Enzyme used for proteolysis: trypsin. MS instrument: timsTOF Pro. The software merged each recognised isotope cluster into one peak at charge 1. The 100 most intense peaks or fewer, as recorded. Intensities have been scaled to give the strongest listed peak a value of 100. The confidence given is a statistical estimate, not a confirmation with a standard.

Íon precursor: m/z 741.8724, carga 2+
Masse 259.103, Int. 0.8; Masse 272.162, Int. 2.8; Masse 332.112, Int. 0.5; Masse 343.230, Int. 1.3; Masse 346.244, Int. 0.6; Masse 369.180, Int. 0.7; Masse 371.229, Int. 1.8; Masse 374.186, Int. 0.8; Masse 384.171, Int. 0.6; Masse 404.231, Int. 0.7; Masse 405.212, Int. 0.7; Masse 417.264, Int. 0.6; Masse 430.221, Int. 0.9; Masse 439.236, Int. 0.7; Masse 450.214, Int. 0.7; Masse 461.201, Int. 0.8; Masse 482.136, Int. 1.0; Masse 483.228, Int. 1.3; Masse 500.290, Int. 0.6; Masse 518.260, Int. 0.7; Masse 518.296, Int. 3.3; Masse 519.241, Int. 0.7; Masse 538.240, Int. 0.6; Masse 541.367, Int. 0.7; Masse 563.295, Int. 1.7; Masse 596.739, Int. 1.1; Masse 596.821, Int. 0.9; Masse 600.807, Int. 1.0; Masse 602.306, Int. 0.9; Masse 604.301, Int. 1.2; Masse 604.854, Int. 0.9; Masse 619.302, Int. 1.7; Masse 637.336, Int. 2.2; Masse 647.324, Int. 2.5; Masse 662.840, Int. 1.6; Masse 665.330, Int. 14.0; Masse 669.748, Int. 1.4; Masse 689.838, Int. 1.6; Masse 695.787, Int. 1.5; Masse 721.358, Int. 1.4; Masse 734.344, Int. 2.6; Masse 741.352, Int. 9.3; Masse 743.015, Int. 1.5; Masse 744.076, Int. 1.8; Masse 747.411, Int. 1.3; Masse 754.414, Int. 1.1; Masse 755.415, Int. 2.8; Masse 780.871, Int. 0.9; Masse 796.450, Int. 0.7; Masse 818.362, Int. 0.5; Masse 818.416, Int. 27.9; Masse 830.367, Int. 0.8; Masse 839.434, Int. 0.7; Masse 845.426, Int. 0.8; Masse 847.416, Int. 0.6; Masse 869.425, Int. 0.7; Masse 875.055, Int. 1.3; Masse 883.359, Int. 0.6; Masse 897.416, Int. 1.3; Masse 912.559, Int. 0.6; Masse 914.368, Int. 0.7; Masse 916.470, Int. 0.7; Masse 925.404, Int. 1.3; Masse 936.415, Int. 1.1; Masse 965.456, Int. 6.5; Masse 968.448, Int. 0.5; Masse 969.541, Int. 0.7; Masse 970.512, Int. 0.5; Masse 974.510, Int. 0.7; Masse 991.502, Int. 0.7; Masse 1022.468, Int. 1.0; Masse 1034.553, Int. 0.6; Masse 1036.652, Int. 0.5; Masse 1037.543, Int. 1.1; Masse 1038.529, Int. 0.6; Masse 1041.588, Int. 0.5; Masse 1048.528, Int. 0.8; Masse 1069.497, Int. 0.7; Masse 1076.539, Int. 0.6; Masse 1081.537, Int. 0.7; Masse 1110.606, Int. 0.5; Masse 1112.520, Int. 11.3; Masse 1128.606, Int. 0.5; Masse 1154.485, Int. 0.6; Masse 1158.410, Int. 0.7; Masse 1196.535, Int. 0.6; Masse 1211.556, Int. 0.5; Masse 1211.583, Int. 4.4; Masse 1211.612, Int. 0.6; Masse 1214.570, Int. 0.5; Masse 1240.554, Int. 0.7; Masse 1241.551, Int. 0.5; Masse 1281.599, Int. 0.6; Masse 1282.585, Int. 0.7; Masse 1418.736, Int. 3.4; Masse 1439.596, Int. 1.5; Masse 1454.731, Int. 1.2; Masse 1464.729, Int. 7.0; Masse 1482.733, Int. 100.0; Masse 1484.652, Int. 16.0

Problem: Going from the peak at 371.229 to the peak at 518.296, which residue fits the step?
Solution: The spacing of 147.067 matches phenylalanine (F), whose residue mass is 147.068.

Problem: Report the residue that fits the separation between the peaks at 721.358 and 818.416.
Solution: Delta = 97.058; match: proline (P) (residue mass 97.053).

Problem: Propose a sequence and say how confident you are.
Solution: TGLVFM(ox)PGTIQM(ox)R
ID confidence: firm

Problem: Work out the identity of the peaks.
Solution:
272.162,b3+
371.229,b4+
450.214,y3+
483.228,y8++
500.290,b5-H2O+
518.296,b5+
563.295,y4+
637.336,a6+
647.324,b6-H2O+
662.840,y11++
665.330,b6+
721.358,y6+
754.414,y7-CH4SO+
818.416,y7+
965.456,y8+
969.541,b10-CH4SO+
1048.528,y9-CH4SO+
1112.520,y9+
1211.583,y10+
1482.733,p+

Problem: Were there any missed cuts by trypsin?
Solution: There are none.

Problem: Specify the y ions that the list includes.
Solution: y3, y4, y6, y7, y8, y9, y10 and y11.

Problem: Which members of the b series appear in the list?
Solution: b3, b4, b5 and b6.

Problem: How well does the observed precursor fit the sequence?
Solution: Calculated m/z 741.8758 implies an error of -4.6 ppm.